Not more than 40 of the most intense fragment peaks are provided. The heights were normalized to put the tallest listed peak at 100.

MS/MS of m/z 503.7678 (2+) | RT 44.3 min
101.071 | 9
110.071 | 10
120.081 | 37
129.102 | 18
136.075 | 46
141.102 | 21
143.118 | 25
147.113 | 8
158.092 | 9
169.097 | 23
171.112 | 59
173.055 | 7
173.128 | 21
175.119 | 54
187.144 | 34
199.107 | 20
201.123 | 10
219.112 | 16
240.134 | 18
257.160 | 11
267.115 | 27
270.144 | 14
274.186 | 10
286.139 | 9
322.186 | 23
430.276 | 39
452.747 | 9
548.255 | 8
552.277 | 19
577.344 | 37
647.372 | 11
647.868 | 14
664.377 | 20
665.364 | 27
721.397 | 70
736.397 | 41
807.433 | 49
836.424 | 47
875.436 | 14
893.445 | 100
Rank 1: LGDGSFGVVR - 0.99
Mods: none; Calculated monoisotopic mass: 1005.5243 Da; Intensity explained: 53%; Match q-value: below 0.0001; From protein: Activated Cdc42 kinase Ack (Ack, Q9VZI2); Protein's organism: Drosophila melanogaster; Measured neutral mass: 1005.521 Da; Order taken from the database: G7-V8
Explained peaks:
101.071 | 9 "n/a"
110.071 | 10 "n/a"
120.081 | 37 "imm(F)"
129.102 | 18 "n/a"
136.075 | 46 "n/a"
141.102 | 21 "n/a"
143.118 | 25 "a2+"
147.113 | 8 "n/a"
158.092 | 9 "y1-NH3+"
169.097 | 23 "n/a"
171.112 | 59 "b2+"
173.055 | 7 "internal GD"
173.128 | 21 "n/a"
175.119 | 54 "y1+"
187.144 | 34 "n/a"
199.107 | 20 "n/a"
201.123 | 10 "n/a"
219.112 | 16 "n/a"
240.134 | 18 "n/a"
257.160 | 11 "y2-NH3+"
267.115 | 27 "n/a"
270.144 | 14 "n/a"
274.186 | 10 "y2+"
286.139 | 9 "b3+"
322.186 | 23 "n/a"
430.276 | 39 "y4+"
452.747 | 9 "n/a"
548.255 | 8 "n/a"
552.277 | 19 "n/a"
577.344 | 37 "y5+"
647.372 | 11 "n/a"
647.868 | 14 "n/a"
664.377 | 20 "y6+"
665.364 | 27 "n/a"
721.397 | 70 "y7+"
736.397 | 41 "n/a"
807.433 | 49 "n/a"
836.424 | 47 "y8+"
875.436 | 14 "y9-H2O+"
893.445 | 100 "y9+"

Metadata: Source organism: Drosophila melanogaster. The enzyme used for digestion was trypsin. Note that the data were acquired on Q Exactive with HCD fragmentation.